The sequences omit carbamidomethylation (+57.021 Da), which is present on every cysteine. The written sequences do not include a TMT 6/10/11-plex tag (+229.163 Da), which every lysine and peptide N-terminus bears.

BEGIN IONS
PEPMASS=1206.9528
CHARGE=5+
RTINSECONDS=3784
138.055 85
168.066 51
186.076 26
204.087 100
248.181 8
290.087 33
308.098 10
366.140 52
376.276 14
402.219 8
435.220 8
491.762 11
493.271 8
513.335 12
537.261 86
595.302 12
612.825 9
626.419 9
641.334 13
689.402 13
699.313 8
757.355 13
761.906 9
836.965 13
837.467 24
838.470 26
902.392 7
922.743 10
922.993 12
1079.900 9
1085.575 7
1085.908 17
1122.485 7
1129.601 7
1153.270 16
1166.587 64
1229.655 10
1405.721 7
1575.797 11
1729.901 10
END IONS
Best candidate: GDTHTQILEGLQFNLTQTSEADIHK plus an N-glycan near 2774 Da; its composition is open, taking the precursor as the M+2 isotope peak [very likely]
Interpreted peaks: 138.055 oxonium HexNAc fragment | 168.066 oxonium HexNAc-2H2O | 186.076 oxonium HexNAc-H2O | 204.087 oxonium HexNAc | 366.140 oxonium HexHexNAc | 376.276 y1 | 402.219 b2 | 435.220 b6++ | 491.762 b7++ | 513.335 y2 | 612.825 b9++ | 626.419 y3 | 641.334 b10++ | 761.906 b12++ | 1085.575 Y0+++ | 1085.908 Y0+++ 13C | 1129.601 y8 | 1153.270 Y1+++

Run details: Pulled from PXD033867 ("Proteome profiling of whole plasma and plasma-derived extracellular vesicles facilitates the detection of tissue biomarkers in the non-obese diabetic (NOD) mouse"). The sample originates from Mus musculus. The sample: strain: NOD; fraction: HiRIEF fraction 02. Digestion of the proteins employed trypsin. Acquisition: HCD on Q Exactive HF.